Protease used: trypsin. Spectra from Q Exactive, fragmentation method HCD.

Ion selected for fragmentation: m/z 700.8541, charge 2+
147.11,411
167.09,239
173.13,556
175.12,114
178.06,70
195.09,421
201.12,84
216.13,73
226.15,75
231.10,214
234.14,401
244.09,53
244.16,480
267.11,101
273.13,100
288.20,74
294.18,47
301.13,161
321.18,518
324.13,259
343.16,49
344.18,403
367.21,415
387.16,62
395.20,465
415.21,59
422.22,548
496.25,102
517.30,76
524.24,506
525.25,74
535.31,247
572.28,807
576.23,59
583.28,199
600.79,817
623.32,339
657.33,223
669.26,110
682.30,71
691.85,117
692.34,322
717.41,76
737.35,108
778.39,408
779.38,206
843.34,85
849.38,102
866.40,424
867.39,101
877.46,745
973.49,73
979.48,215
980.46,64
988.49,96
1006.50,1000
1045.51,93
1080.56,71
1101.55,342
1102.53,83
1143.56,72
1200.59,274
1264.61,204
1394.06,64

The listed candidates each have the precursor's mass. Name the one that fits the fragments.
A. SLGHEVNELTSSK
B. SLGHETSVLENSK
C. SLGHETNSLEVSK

Answer: A (SLGHEVNELTSSK). The counts of b and y ions that match are 20 for A, 12 for B and 12 for C.

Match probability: 0.99
Peak assignments: [(147.11, "y1"), (167.09, "internal-GH-CO"), (173.13, "a2"), (195.09, "internal-GH"), (201.12, "b2"), (216.13, "y2-H2O"), (234.14, "y2"), (244.09, "internal-NE"), (267.11, "internal-HE"), (321.18, "y3"), (324.13, "internal-GHE"), (343.16, "internal-EVN"), (344.18, "internal-ELT"), (367.21, "a4"), (395.20, "b4"), (422.22, "y4"), (496.25, "a5"), (517.30, "y5-H2O"), (524.24, "b5"), (535.31, "y5"), (572.28, "y10++"), (600.79, "y11++"), (623.32, "b6"), (657.33, "y12++"), (691.85, "parent-H2O++"), (692.34, "parent-NH3++"), (737.35, "b7"), (778.39, "y7"), (849.38, "b8-NH3"), (866.40, "b8"), (877.46, "y8"), (979.48, "b9"), (988.49, "y9-H2O"), (1006.50, "y9"), (1143.56, "y10"), (1200.59, "y11")]